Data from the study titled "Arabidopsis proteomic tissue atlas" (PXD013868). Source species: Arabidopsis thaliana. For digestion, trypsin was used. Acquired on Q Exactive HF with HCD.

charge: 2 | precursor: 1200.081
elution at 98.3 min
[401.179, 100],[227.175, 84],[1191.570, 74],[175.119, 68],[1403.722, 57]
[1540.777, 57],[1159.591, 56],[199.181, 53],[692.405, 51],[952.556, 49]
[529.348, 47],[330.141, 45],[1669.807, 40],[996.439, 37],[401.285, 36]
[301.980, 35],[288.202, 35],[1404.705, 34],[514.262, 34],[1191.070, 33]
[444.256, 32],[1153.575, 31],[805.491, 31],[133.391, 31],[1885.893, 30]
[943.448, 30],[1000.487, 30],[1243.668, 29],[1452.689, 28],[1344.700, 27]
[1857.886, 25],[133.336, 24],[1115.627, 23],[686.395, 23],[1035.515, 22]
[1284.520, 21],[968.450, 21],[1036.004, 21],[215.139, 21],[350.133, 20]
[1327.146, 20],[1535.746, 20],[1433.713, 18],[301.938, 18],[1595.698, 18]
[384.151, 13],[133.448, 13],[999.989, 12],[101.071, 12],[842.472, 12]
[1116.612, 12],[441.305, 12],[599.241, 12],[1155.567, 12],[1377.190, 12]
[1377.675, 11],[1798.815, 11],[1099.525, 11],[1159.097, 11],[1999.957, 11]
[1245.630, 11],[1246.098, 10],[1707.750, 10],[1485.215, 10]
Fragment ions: immonium Q = 101.071, y1 = 175.119, int. IL-CO = 199.181, int. IL = 227.175, y2 = 288.202, b3 = 330.141, b4-NH3 = 384.151, b4 = 401.179, y3 = 401.285, b5 = 514.262, y4 = 529.348, y5 = 692.405, y6 = 805.491, y14++ = 943.448, y7 = 952.556, b9 = 996.439, y15++ = 999.989, y16++ = 1035.515, y17++ = 1099.525, y8 = 1115.627, precursor-H2O++ = 1191.070, precursor-NH3++ = 1191.570, y9 = 1243.668, b11 = 1284.520, y10 = 1403.722, y11 = 1540.777, y12 = 1669.807, b14 = 1707.750, y14 = 1885.893
Candidate sequences:
  SNQALSEEHC(cam)QYFLYQILR	99%
Mods: carbamidomethylation on C10
Formula: C106H159N29O33S
Intensity explained: 62%
Bonds covered: 16 of 18
Protein match: Mitogen-activated protein kinase 6 (MPK6, Q39026)
Location: 157-175
Organism: Arabidopsis thaliana
Observed mass: 2398.147 Da
Stretches of unproven order: S1-N2, S6-E7